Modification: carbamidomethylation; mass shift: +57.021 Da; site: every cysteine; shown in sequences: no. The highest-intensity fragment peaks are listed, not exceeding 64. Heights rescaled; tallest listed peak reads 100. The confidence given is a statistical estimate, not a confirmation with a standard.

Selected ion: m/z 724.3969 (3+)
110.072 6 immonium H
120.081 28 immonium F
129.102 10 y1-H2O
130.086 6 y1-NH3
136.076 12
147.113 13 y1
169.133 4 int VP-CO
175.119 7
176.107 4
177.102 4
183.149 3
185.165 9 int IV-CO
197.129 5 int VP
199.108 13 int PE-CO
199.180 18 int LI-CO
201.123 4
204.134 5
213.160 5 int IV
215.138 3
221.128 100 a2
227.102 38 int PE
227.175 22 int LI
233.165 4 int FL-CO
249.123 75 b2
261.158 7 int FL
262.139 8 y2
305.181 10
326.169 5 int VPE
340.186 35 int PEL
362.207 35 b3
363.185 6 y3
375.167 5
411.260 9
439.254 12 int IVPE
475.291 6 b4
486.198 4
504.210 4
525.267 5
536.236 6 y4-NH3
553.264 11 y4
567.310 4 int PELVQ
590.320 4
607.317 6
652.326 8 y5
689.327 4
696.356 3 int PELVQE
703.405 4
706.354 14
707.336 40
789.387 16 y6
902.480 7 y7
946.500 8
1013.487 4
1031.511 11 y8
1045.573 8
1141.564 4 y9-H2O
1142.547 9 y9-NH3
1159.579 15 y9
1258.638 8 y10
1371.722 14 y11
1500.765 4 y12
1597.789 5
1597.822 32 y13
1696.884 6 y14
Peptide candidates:
  TFLIVPELVQELHVW(kyn)TDK (confidence 90%)
Formula: C102H159N23O29
Theoretical neutral mass: 2170.1674 Da
Precursor error: +0.7 ppm
Share of listed intensity explained: 78%
Measured neutral mass: 2170.169 Da
Order not fixed by the main ion series: T1-F2

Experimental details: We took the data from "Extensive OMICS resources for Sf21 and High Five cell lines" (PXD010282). The study's record names Spodoptera frugiperda and Trichoplusia ni. Sample details: strain: Sf21; material: cells; extract: tryptic peptides, high pH reversed-phase prefractionated; method: MaxQuant Andromeda peak list, HCD FTMS. Digestion protease: trypsin. Note that fragments of known charge are reported as if singly charged.